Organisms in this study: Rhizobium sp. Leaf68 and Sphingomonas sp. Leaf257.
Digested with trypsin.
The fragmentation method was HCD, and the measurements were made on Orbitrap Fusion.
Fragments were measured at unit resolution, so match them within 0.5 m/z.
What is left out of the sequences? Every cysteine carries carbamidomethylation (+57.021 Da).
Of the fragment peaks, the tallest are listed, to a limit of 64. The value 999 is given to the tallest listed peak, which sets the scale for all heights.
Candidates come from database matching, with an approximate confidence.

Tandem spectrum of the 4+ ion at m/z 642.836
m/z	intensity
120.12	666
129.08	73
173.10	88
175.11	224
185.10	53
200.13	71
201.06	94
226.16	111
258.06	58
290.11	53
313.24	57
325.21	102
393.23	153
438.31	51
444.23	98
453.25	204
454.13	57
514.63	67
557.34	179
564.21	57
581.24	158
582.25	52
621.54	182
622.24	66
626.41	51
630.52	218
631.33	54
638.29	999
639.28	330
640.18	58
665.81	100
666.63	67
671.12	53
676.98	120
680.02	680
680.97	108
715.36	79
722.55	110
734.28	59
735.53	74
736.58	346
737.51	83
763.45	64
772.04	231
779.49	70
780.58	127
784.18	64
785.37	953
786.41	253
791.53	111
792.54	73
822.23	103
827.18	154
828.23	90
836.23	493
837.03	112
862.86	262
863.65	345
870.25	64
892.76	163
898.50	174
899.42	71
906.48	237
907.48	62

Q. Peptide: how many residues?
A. The peptide is 22 residues long.

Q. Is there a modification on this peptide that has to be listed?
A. No, none to report.

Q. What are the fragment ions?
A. 175.11 (y(1)), 290.11 (y(2)), 453.25 (y(3)), 581.24 (y(4)), 638.29 (y(5)), 785.37 (y(6)), 393.23 (y(6)++), 898.50 (y(7)), 444.23 (b(4)), 557.34 (b(5)), 791.53 (b(7)), 906.48 (b(8)), 630.52 (b(11)++), 680.02 (b(12)++), 736.58 (b(13)++), 772.04 (b(14)++), 836.23 (b(15)++), 892.76 (b(16)++), 564.21 (y(4)-NH3), 226.16 (b(2)-H2O), 626.41 (b(6)-H2O), 621.54 (b(11)-H2O++), 827.18 (b(15)-H2O++), 120.12 (immonium F), 454.13 (y(3) isotope), 582.25 (y(4) isotope), 639.28 (y(5) isotope), 786.41 (y(6) isotope), 792.54 (b(7) isotope), 899.42 (y(7) isotope), 907.48 (b(8) isotope)

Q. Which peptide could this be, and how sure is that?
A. SRAELSFDKPQVLAQLFGQYDR (0.99)

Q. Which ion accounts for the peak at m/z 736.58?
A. The peak at m/z 736.58 comes from b(13)++, that is, the first 13 residues (SRAELSFDKPQVL), charge 2+.

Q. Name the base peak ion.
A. That peak, m/z 638.29, is y(5): the last 5 residues (GQYDR), charge 1+.

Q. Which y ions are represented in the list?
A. y1, y2, y3, y4, y5, y6 and y7.